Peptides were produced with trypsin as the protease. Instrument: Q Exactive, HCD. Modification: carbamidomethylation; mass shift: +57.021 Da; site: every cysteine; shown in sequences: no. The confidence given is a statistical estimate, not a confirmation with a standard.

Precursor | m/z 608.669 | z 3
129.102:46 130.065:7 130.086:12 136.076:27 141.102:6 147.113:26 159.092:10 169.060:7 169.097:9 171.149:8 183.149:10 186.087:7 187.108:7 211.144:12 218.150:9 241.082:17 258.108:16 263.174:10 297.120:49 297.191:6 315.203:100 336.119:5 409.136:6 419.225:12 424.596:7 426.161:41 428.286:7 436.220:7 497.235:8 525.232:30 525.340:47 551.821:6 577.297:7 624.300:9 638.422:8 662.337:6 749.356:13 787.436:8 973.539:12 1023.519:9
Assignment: [Gln->pyro-Glu]-QGQEVVVKDGYIPLPAK [99%]
Mods: cyclisation to pyroglutamate on the N-terminus
Calculated monoisotopic mass: 1822.9829 Da
Share of listed intensity explained: 82%
Cleavages seen: 13 of 16
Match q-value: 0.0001
Peaks accounted for: {"129.102": "y1-H2O+", "130.086": "y1-NH3+", "136.076": "Y immonium", "141.102": "internal PA-CO", "147.113": "y1+", "169.060": "b2+", "169.097": "internal PA", "183.149": "internal IP-CO", "186.087": "internal GQ", "211.144": "internal IP", "218.150": "y2+", "258.108": "internal QE", "263.174": "y5++", "297.120": "b3+", "297.191": "y3-H2O+", "315.203": "y3+", "336.119": "internal DGY", "409.136": "b4-NH3+", "426.161": "b4+", "428.286": "y4+", "497.235": "a5+", "525.232": "b5+", "525.340": "y5+", "624.300": "b6+", "638.422": "y6+", "973.539": "y9+", "1023.519": "b10+"}